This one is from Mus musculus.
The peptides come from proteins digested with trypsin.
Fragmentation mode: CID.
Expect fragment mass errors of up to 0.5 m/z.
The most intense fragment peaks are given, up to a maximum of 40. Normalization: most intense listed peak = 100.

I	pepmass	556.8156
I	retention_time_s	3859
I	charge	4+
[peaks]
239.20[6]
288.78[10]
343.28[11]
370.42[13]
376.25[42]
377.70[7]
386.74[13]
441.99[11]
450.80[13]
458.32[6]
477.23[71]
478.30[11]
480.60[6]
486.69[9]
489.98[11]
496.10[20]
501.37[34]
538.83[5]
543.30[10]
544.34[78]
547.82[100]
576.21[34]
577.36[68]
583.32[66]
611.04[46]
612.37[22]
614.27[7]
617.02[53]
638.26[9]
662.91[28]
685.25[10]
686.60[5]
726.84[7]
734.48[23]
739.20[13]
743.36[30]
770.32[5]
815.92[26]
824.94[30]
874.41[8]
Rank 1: [TMT6plex]-AITVASQTNC[Carbamidomethyl]PLYVTK[TMT6plex]
Reliability: high, 99%
Molecular formula: C93[13C]8H168N22[15N]2O29S | Order not shown by the fragments: A1-V4, N9-C10
Peak assignments:
* 239.20 = y2(2+)
* 288.78 = y3(2+)
* 343.28 = b5(2+)
* 370.42 = y4(2+)
* 376.25 = y1
* 386.74 = b6(2+)
* 450.80 = b7(2+)
* 477.23 = y2
* 478.30 = y2 M+1
* 501.37 = b8(2+)
* 576.21 = y3
* 612.37 = y8(2+)
* 614.27 = b4
* 638.26 = b10(2+)
* 662.91 = y9(2+)
* 685.25 = b5
* 686.60 = b11(2+)
* 726.84 = y10(2+)
* 734.48 = b12-H2O(2+)
* 739.20 = y4
* 743.36 = b12(2+)
* 770.32 = y11(2+)
* 815.92 = b13-H2O(2+)
* 824.94 = b13(2+)
* 874.41 = b14(2+)